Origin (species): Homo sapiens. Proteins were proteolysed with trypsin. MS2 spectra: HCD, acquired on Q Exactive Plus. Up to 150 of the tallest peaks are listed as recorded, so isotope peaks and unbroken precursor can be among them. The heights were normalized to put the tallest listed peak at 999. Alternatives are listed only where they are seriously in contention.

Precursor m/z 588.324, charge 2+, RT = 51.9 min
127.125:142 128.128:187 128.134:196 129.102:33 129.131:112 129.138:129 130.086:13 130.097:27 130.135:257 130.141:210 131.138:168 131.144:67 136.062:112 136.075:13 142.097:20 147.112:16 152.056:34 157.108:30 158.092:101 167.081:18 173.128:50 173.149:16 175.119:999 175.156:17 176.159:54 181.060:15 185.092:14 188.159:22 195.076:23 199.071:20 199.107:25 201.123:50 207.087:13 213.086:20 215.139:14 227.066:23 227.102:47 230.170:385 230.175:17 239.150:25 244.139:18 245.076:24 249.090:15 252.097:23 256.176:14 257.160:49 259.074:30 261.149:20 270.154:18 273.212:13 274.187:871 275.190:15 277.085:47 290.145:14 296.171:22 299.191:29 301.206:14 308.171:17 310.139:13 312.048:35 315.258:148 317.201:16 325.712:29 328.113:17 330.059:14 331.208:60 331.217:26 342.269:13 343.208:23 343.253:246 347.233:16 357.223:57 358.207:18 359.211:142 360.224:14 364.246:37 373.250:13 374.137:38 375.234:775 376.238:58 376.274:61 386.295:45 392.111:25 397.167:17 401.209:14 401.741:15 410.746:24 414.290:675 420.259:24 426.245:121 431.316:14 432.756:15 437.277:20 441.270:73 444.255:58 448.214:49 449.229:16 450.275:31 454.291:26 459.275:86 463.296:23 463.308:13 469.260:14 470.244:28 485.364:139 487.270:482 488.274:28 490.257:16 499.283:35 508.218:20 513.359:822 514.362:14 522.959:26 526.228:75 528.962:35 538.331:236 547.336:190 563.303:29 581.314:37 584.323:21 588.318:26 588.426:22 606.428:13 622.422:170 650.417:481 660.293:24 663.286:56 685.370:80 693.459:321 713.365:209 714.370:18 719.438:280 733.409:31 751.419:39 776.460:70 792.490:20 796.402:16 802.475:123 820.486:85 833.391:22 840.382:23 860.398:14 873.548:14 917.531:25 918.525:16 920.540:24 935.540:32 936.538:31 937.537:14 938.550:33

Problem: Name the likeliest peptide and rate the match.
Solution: {"[TMT6plex]-IAVHC[Trioxidation]TVR": "90%"}

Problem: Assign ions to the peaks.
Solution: 127.13 (reporter) | 128.13 (reporter) | 128.13 (reporter) | 129.13 (reporter) | 129.14 (reporter) | 130.14 (reporter) | 130.14 (reporter) | 131.14 (reporter) | 131.14 (reporter) | 157.11 (y_1-18) | 158.09 (y_1-17) | 173.13 (TV-28 internal) | 175.12 (y_1) | 201.12 (TV internal) | 230.17 (intact tag) | 256.18 (y_2-18) | 257.16 (y_2-17) | 274.19 (y_2) | 275.19 (y_2 isotope) | 308.17 (AVH internal) | 315.26 (a_1) | 325.71 (b_4^2) | 343.25 (b_1) | 357.22 (y_3-18) | 358.21 (y_3-17) | 375.23 (y_3) | 376.24 (y_3 isotope) | 386.30 (a_2) | 401.21 (b_5^2) | 414.29 (b_2) | 485.36 (a_3) | 508.22 (y_4-18) | 513.36 (b_3) | 514.36 (b_3 isotope) | 526.23 (y_4) | 588.32 (prec^2) | 622.42 (a_4) | 650.42 (b_4) | 663.29 (y_5) | 833.39 (y_7)